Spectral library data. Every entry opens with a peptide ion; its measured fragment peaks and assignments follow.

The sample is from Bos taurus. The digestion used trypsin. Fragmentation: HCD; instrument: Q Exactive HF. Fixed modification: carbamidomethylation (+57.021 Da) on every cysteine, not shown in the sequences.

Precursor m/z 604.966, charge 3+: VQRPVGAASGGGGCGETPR
{110.072, 89}
{120.080, 38}
{129.102, 86}
{147.112, 24}
{175.119, 58} "y1"
{221.129, 98}
{227.496, 31}
{235.085, 24}
{249.126, 28}
{252.111, 41}
{267.110, 23}
{272.172, 24} "y2"
{277.119, 30}
{373.219, 22} "y3"
{408.178, 32} "y8-H2O++"
{434.222, 24}
{436.689, 30} "y9-H2O++"
{480.205, 60}
{494.215, 49}
{549.250, 26}
{559.284, 100} "y5"
{564.240, 24}
{573.258, 23}
{589.264, 23}
{595.253, 62}
{656.309, 27} "b15++"
{678.293, 41}
{708.414, 41} "b7"
{756.374, 28}
{776.341, 32} "y7"
{779.456, 39} "b8"
{832.394, 25}
{833.372, 37} "y8"
{872.365, 31} "y9-H2O"
{890.385, 37} "y9"
{947.404, 45} "y10"
{959.404, 87}
{992.472, 22}
{993.487, 22}
{1034.441, 31} "y11"
Posterior probability: 99%